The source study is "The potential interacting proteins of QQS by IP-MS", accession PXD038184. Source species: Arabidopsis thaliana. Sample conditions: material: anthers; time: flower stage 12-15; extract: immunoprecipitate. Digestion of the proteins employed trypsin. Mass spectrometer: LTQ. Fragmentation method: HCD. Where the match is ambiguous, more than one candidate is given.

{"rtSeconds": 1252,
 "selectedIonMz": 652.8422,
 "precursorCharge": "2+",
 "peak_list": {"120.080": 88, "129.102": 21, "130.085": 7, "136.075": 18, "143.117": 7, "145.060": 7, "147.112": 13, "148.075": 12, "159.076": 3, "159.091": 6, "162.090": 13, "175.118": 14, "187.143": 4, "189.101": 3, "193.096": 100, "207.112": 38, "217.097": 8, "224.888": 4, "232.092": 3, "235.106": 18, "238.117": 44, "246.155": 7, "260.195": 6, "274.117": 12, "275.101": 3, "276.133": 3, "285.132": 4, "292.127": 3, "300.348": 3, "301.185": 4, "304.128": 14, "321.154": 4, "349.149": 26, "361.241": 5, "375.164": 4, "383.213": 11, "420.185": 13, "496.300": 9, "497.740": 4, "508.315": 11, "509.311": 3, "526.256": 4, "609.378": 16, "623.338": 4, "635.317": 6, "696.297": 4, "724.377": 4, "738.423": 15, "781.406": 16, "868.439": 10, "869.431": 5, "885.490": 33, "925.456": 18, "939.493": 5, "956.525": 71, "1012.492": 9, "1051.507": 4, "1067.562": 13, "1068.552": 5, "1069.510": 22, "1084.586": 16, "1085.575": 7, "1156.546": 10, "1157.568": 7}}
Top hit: (cam)-YQAFELIHAR
Chance of being right: 85%
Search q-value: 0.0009
Stretches of unproven order: none
Peak identities: 175.118 is y1 | 246.155 is y2 | 383.213 is y3 | 496.300 is y4 | 609.378 is y5 | 738.423 is y6 | 885.490 is y7 | 956.525 is y8 | 1084.586 is y9 | 349.149 is b2 | 420.185 is b3 | 696.297 is b5 | 939.493 is y8-NH3 | 1067.562 is y9-NH3 | 193.096 is a1 | 321.154 is a2 | 120.080 is imm F | 136.075 is imm Y